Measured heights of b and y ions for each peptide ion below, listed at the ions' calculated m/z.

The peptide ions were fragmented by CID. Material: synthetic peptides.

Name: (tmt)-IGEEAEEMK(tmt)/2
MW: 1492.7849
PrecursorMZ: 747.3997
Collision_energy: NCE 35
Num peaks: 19
343.254 32 b1
376.276 39 y1
400.276 15 b2
418.723 1 y5²⁺
507.316 70 y2
529.318 55 b3
547.766 1 y7²⁺
576.276 2 y8²⁺
636.359 56 y3
658.361 64 b4
729.398 41 b5
765.401 24 y4
836.439 65 y5
858.441 54 b6
965.481 57 y6
987.483 67 b7
1094.524 13 y7
1118.524 28 b8
1151.545 100 y8

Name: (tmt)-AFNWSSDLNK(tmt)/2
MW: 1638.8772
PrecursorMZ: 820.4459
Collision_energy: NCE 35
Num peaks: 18
301.207 16 b1
376.276 14 y1
448.276 17 b2
490.319 12 y2
562.319 31 b3
603.403 100 y3
718.430 12 y4
748.398 21 b4
805.462 23 y5
835.430 12 b5
892.494 43 y6
922.462 8 b6
1037.489 89 b7
1078.573 28 y7
1150.573 9 b8
1192.616 24 y8
1264.616 11 b9
1339.684 19 y9

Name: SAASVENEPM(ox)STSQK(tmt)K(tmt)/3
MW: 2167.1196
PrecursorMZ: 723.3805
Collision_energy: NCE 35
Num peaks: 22
230.114 1 b3
317.146 1 b4
367.270 1 y2²⁺
376.276 5 y1
416.214 1 b5
431.300 2 y3²⁺
474.816 5 y4²⁺
525.340 2 y5²⁺
545.257 3 b6
568.856 3 y6²⁺
642.373 4 y7²⁺
659.299 12 b7
690.900 100 y8²⁺
755.421 14 y9²⁺
788.342 8 b8
812.442 29 y10²⁺
876.964 48 y11²⁺
885.395 1 b9
896.933 3 b15²⁺
926.498 10 y12²⁺
970.014 5 y13²⁺
1005.533 3 y14²⁺